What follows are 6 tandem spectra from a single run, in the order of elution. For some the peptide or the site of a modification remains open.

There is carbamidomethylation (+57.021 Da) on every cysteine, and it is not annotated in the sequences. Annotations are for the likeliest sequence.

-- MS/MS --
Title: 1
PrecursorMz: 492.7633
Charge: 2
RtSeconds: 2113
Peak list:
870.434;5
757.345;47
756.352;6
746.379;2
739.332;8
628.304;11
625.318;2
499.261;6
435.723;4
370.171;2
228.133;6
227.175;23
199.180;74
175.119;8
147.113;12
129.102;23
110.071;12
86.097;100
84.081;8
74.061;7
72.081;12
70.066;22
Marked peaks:
- 84.081: K-17 immonium
- 86.097: L/I immonium
- 110.071: H immonium
- 129.102: y1-18
- 147.113: y1
- 199.180: a2
- 227.175: b2
- 370.171: y7-18^2
- 435.723: y8^2
- 499.261: y5
- 628.304: y6
- 739.332: y7-18
- 757.345: y7
- 870.434: y8
Peptide call: LLEEAGSHK selected as M+1 99%
Protein's organism: Pseudomonas putida

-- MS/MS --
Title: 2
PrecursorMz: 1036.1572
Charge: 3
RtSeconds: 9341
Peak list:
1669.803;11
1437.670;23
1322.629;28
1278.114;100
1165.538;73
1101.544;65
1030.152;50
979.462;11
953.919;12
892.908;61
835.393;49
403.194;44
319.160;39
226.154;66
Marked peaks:
- 226.154: PK internal
- 319.160: y3
- 403.194: b4-18
- 835.393: y15^2
- 892.908: y16^2
- 953.919: b18^2
- 1030.152: p-18^3
- 1101.544: y9
- 1165.538: y21^2
- 1278.114: y23^2
- 1322.629: b12
- 1437.670: b13
- 1669.803: y15
Peptide call: TATFMPKPLYGDN[Deamidated]GSGMHVHMSIWKDGK 65%; TATFMPKPLYGDN[Deamidated]GSGMHVHMSLWKDGK 25%
Mass alone cannot separate the I and L versions.

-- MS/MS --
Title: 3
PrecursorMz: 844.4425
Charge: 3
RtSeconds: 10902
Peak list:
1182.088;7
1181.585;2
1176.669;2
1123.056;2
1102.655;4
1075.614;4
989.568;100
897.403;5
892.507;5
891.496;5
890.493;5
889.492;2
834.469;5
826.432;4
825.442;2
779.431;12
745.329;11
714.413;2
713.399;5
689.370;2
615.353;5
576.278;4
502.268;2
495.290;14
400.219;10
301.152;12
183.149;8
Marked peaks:
- 301.152: b3
- 400.219: b4
- 495.290: y9^2
- 502.268: PIGAY internal
- 615.353: PIGAYI internal
- 745.329: b7
- 779.431: y7
- 892.507: y8
- 989.568: y9
- 1102.655: y10
Peptide call: SVNVCNAPSPAATSAIPIGAYIVEK selected as M+2 90%
Protein's organism: Pseudomonas putida

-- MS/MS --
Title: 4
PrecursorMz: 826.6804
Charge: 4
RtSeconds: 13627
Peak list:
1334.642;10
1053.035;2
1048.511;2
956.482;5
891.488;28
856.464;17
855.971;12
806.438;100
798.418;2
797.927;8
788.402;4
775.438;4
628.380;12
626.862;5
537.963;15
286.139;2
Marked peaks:
- 537.963: y13^3
- 626.862: y10^2
- 775.438: b7
- 797.927: y13-17^2
- 806.438: y13^2
- 855.971: y14^2
- 891.488: y15^2
- 1334.642: b12
Peptide call: AFLKDSIIEDSDWAVPFDQLNEALRRPR selected as M+2 60%; another sequence or form 40%

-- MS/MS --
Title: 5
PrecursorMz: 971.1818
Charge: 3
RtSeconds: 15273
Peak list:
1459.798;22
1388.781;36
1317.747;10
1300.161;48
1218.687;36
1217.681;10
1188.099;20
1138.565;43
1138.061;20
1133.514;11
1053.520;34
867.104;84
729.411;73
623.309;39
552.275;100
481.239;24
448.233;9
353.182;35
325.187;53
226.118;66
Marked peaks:
- 448.233: y3
- 867.104: y24^3
- 1133.514: y9
- 1138.061: y21^2
- 1138.565: y21^2 isotope
- 1300.161: y24^2
Peptide call: VVLPQVGLFADGVAVAQIGQHTFDICR selected as M+1 35%; VVLPQVGLFADGVAVAQ[Deamidated]IGQHTFDICR 20%; another sequence or form 45%
Either deamidation, or the instrument picked a heavier isotope.

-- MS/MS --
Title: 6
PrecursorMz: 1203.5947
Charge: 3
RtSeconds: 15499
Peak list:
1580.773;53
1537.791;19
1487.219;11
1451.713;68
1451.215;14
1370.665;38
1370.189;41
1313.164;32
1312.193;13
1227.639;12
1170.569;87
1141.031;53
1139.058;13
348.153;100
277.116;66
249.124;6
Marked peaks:
- 249.124: a2
- 277.116: b2
- 348.153: b3
- 1170.569: y21^2
- 1451.215: y26^2
- 1451.713: y26^2 isotope
- 1580.773: y29^2
Peptide call: FEAVSTAYDGIIPALLTDKFDM[Oxidation]IGSGMTLTQER selected as M+2 40%; FEAVSTAYDGIIPALLTDKFDMIGSGM[Oxidation]TLTQER selected as M+2 20%; another sequence or form 40%
The fragments leave the site open.

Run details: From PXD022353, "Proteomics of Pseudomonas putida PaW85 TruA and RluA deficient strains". Sampled organism(s): Pseudomonas putida KT2440. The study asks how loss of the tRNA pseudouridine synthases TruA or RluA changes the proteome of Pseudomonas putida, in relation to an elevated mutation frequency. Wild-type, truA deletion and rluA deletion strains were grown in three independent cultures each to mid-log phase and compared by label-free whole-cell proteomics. Sample conditions: strain: PaW85 (KT2440 isogenic); material: whole cells; genotype: truA deletion; medium: M9 glucose + casamino acids; time: mid-log phase. The protein sample was treated with trypsin for digestion. For these measurements the instrument was LTQ Orbitrap XL.